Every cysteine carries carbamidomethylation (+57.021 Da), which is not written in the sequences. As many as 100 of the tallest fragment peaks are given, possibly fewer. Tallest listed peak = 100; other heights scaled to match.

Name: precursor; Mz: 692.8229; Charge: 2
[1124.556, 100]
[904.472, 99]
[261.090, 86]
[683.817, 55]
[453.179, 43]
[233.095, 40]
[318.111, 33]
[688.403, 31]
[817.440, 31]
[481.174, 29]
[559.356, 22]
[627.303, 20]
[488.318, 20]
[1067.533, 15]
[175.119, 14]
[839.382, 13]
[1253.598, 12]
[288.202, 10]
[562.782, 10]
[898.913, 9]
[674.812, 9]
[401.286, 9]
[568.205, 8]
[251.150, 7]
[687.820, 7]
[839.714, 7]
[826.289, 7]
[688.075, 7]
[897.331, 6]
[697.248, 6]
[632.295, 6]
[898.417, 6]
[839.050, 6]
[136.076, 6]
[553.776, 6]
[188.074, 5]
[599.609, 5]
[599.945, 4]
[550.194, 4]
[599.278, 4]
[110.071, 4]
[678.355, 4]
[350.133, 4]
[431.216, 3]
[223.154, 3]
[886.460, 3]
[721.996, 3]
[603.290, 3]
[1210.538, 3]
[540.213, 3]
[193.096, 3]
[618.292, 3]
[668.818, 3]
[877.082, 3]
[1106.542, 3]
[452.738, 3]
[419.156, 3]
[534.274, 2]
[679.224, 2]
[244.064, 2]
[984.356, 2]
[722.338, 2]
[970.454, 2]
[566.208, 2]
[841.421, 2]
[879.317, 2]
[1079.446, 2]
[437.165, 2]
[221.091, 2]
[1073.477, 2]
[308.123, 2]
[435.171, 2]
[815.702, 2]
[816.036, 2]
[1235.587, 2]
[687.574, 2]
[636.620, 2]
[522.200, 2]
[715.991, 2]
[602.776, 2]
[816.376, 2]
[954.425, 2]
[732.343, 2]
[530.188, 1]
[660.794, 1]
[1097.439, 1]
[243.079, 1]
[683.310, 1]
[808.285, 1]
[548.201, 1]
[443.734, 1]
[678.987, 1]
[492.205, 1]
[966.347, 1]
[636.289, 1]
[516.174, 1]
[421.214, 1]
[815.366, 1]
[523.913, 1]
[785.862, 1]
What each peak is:
y10	1124.556
y8	904.472
b2	261.090
precursor-H2O²⁺	683.817
a4	453.179
a2	233.095
b3	318.111
y6	688.403
y7	817.440
b4	481.174
y5	559.356
y11²⁺	627.303
y4	488.318
y9	1067.533
y1	175.119
y11	1253.598
y2	288.202
y10²⁺	562.782
y3	401.286
b5	568.205
b7	826.289
b8	897.331
b6	697.248
Y immonium	136.076
y10-H2O²⁺	553.776
b5-H2O	550.194
EGY internal	350.133
y8-H2O	886.460
b11	1210.538
a5	540.213
GY-CO internal	193.096
y11-H2O²⁺	618.292
y10-H2O	1106.542
y8²⁺	452.738
y9²⁺	534.274
b9	984.356
b8-H2O	879.317
EGYS internal	437.165
GY internal	221.091
GYS internal	308.123
y11-H2O	1235.587
b10	1097.439
b2-H2O	243.079
b7-H2O	808.285
y8-H2O²⁺	443.734
b9-H2O	966.347
Sequence: MEGYSEEASLLR
Estimated confidence: 99%
Modifications: none
Theoretical neutral mass: 1383.6340 Da
Backbone bonds with an ion: 11 of 11
Neutral mass: 1383.631 Da
Order taken from the database: none

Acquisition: Frag. method: HCD. Sample: chemically synthesised peptides.